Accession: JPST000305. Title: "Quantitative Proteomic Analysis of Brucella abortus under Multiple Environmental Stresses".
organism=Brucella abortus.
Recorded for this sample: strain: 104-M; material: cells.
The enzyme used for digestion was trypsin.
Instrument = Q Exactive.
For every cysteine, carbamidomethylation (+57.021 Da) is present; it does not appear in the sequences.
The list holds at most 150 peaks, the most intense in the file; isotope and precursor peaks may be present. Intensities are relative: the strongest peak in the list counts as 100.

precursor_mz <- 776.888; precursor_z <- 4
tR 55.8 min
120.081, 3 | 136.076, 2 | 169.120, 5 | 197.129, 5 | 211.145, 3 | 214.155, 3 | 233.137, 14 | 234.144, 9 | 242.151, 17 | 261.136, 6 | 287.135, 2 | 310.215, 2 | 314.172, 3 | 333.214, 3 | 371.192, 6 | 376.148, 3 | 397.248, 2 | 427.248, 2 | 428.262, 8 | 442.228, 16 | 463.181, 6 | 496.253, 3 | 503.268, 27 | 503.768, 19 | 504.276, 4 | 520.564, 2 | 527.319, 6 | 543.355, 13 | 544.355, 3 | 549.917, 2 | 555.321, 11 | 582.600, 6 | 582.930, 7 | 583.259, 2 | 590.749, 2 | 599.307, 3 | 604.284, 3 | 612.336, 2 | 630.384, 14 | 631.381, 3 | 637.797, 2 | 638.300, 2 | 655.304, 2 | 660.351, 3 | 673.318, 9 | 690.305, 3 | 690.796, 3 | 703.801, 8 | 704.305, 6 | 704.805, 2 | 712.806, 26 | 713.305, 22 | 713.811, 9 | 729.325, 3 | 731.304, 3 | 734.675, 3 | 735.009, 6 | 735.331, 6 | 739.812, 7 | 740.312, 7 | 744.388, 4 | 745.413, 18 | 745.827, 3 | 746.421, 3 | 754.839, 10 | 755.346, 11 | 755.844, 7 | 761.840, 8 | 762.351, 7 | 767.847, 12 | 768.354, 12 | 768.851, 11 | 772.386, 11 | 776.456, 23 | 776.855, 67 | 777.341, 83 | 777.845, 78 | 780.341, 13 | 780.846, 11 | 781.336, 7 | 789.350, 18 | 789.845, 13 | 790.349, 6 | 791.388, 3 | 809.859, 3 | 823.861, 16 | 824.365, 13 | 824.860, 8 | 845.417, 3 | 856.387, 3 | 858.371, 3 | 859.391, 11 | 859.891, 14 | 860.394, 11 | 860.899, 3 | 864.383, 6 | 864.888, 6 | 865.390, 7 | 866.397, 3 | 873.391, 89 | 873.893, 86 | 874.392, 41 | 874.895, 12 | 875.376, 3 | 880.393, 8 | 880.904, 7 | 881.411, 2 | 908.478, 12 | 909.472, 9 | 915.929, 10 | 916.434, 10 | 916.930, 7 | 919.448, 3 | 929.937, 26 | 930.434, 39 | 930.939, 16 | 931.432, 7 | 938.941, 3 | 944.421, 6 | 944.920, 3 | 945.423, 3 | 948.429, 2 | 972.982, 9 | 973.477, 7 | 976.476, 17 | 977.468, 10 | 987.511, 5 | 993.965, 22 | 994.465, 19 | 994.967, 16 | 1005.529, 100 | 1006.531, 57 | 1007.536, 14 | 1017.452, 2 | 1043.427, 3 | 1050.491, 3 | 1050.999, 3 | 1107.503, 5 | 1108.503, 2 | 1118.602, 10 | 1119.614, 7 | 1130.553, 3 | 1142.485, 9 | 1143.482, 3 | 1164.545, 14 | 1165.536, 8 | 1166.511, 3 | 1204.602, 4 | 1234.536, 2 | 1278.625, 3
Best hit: VPADCSVEFHPHGGSPAIQLPYDSPLVSK
Confidence in the match: very strong
PTMs: only the fixed ones
Molecular formula: C139H210N36O43S
Intensity explained: 51%
Backbone bonds with an ion: 16 of 28
Source protein: Peptidase, M20/M25/M40 family (BruAb1_0118, Q57FQ0)
Location: 364-392
Precursor neutral mass: 3103.523 Da
Residues the ladder does not order: V1-P2, A3-V7, F9-H10, P11-G14, P16-A17, P25-L26, S28-K29
Peak annotations:
y2+ 234.144
y3+ 333.214
y5+ 543.355
y6+ 630.384
y7+ 745.413
y8+ 908.478
y9+ 1005.529
y9++ 503.268
y10+ 1118.602
b2+ 197.129
b7+ 729.325
b8+ 858.371
b10+ 1142.485
b14++ 745.827
b15++ 789.350
b17++ 873.391
b17+++ 582.600
b18++ 929.937
b19++ 993.965
y9-H2O+ 987.511
b15-H2O++ 780.341
b17-H2O++ 864.383
p-H2O++++ 772.386
internal LP 211.145
internal IQ-CO 214.155
internal IQ 242.151
internal PLV 310.215
internal SPLV 397.248
internal PYDS 463.181
internal PYDSPL 673.318
immonium F 120.081
immonium Y 136.076
y9++ 13C 503.768
y5+ 13C 544.355
b17+++ 13C 582.930
b17+++ 13C2 583.259
y7+ 13C 746.421
b15-H2O++ 13C 780.846
b15++ 13C 789.845
b15++ 13C2 790.349
b17-H2O++ 13C 864.888
b17-H2O++ 13C2 865.390
b17++ 13C 873.893
b17++ 13C2 874.392
b17++ 13C3 874.895
b18++ 13C 930.434
b18++ 13C2 930.939
b19++ 13C 994.465
b19++ 13C2 994.967
y9+ 13C 1006.531
y9+ 13C2 1007.536
y10+ 13C 1119.614
b10+ 13C 1143.482